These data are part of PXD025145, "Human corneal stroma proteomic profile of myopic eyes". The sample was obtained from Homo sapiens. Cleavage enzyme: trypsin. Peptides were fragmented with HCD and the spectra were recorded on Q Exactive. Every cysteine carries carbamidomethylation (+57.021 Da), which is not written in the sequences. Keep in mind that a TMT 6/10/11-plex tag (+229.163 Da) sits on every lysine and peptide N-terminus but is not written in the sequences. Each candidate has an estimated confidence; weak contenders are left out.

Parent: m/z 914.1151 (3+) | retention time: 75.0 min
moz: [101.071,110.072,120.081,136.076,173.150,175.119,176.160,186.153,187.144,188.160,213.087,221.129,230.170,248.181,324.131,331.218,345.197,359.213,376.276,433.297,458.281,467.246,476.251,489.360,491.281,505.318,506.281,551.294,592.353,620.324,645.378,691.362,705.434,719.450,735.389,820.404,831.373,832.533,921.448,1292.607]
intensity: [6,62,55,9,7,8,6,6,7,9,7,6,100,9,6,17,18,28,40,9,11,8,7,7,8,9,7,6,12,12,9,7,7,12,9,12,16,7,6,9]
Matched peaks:
376.276,y1 +K
505.318,y2 +E
592.353,y3 +S
705.434,y4 +L
359.213,b1 +E
506.281,b2 +F
620.324,b3 +N
691.362,b4 +A
820.404,b5 +E
921.448,b6 +T
831.373,b12^2+
331.218,a1
110.072,H immonium
120.081,F immonium
230.170,whole tag
Best hit: EFNAETFTFHADICTLSEK with a sodium ion in place of a proton (+21.982 Da) (unlocalised) (prob. 90%)
Source protein: Albumin (ALB, P02768)
Position in protein: 525-543
Protein's organism: Homo sapiens